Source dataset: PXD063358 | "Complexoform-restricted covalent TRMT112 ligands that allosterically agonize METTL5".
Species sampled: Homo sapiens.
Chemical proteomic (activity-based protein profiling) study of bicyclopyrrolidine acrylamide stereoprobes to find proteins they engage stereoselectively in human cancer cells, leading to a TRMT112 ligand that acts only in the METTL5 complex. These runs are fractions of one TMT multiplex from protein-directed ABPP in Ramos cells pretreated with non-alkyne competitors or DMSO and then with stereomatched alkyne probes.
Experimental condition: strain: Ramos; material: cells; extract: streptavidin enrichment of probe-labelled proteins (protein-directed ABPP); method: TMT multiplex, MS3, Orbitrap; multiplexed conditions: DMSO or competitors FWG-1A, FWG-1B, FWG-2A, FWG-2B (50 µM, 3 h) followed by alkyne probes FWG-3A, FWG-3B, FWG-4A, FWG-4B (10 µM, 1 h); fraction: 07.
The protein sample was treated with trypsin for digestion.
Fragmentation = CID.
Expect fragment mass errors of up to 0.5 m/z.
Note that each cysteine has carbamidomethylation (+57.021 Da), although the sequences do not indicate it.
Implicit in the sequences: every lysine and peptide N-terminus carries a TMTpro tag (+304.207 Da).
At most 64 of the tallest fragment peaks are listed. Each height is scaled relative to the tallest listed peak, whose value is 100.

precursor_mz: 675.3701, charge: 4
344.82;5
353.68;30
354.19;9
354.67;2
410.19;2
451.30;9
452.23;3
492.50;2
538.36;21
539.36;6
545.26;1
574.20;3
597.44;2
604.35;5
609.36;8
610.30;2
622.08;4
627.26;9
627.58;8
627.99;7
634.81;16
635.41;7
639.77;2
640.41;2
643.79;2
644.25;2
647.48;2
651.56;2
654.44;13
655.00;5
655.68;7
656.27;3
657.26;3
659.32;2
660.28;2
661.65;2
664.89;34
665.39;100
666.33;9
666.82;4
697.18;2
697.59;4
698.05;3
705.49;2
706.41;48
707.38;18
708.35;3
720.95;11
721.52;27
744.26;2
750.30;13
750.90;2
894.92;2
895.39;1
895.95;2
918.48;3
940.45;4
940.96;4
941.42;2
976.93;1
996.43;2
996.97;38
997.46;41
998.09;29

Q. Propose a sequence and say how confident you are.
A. KPRPSEGDEDCLPASK
Match confidence: 99%

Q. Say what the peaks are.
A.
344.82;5 ?
353.68;30 y4++
354.19;9 ?
354.67;2 ?
410.19;2 ?
451.30;9 y1
452.23;3 y1 isotope
492.50;2 ?
538.36;21 y2
539.36;6 y2 isotope
545.26;1 ?
574.20;3 ?
597.44;2 ?
604.35;5 ?
609.36;8 y3
610.30;2 y3 isotope
622.08;4 ?
627.26;9 b11+++
627.58;8 ?
627.99;7 ?
634.81;16 ?
635.41;7 ?
639.77;2 ?
640.41;2 ?
643.79;2 ?
644.25;2 ?
647.48;2 ?
651.56;2 ?
654.44;13 ?
655.00;5 ?
655.68;7 ?
656.27;3 ?
657.26;3 ?
659.32;2 ?
660.28;2 ?
661.65;2 ?
664.89;34 ?
665.39;100 b12+++
666.33;9 ?
666.82;4 ?
697.18;2 ?
697.59;4 ?
698.05;3 ?
705.49;2 ?
706.41;48 y4
707.38;18 y4 isotope
708.35;3 ?
720.95;11 ?
721.52;27 ?
744.26;2 ?
750.30;13 b15+++
750.90;2 ?
894.92;2 ?
895.39;1 ?
895.95;2 ?
918.48;3 ?
940.45;4 b11++
940.96;4 ?
941.42;2 ?
976.93;1 ?
996.43;2 ?
996.97;38 ?
997.46;41 b12++
998.09;29 ?

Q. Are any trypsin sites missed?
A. None were missed.